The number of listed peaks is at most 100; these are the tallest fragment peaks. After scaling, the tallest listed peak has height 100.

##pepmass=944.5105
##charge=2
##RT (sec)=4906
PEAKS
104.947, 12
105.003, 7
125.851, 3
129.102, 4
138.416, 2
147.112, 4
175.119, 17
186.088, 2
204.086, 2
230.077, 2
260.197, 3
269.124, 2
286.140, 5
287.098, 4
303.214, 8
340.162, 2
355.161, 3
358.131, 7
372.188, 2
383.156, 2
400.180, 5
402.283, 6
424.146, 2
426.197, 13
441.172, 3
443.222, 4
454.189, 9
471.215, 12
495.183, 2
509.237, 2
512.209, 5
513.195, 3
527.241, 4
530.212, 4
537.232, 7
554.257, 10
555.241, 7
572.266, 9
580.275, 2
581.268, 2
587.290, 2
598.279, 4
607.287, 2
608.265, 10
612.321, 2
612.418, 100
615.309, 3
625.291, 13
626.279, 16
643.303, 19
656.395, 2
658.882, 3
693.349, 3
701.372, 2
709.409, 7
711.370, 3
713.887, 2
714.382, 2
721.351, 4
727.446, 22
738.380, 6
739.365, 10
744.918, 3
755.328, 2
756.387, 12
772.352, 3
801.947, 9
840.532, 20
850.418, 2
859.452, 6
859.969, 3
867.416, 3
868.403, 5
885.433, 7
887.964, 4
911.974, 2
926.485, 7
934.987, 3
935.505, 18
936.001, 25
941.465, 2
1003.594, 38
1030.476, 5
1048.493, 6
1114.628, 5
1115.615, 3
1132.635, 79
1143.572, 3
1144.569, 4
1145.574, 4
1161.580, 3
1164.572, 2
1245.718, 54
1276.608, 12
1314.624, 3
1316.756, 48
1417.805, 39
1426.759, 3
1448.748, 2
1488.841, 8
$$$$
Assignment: LGDNATAIEYLDPIVKR
Match confidence: near certain
Alternative assignments: none
Formula: C84H138N22O27
Annotation:
* 175.119 = y1
* 303.214 = y2
* 402.283 = y3
* 612.418 = y5
* 727.446 = y6
* 840.532 = y7
* 1003.594 = y8
* 1132.635 = y9
* 1245.718 = y10
* 1316.756 = y11
* 658.882 = y11++
* 1417.805 = y12
* 709.409 = y12++
* 1488.841 = y13
* 744.918 = y13++
* 801.947 = y14++
* 859.452 = y15++
* 887.964 = y16++
* 286.140 = b3
* 400.180 = b4
* 471.215 = b5
* 572.266 = b6
* 643.303 = b7
* 756.387 = b8
* 885.433 = b9
* 1048.493 = b10
* 1161.580 = b11
* 1276.608 = b12
* 1114.628 = y9-H2O
* 1115.615 = y9-NH3
* 383.156 = b4-NH3
* 454.189 = b5-NH3
* 554.257 = b6-H2O
* 555.241 = b6-NH3
* 625.291 = b7-H2O
* 626.279 = b7-NH3
* 738.380 = b8-H2O
* 739.365 = b8-NH3
* 867.416 = b9-H2O
* 868.403 = b9-NH3
* 1030.476 = b10-H2O
* 1143.572 = b11-H2O
* 372.188 = a4
* 443.222 = a5
* 615.309 = a7
* 935.505 = p-H2O++
* 936.001 = p-NH3++
* 186.088 = internal NA
* 230.077 = internal DN
* 287.098 = internal GDN

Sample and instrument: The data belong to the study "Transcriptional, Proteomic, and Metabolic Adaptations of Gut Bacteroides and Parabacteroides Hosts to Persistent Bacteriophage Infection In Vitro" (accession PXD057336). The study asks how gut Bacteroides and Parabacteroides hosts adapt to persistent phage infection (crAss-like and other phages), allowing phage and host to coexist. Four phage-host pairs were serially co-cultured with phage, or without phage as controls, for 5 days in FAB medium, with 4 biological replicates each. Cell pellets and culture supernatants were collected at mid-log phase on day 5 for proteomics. Enzymatic digestion was performed using trypsin. Spectra were acquired by HCD fragmentation; the instrument was Orbitrap Exploris 480.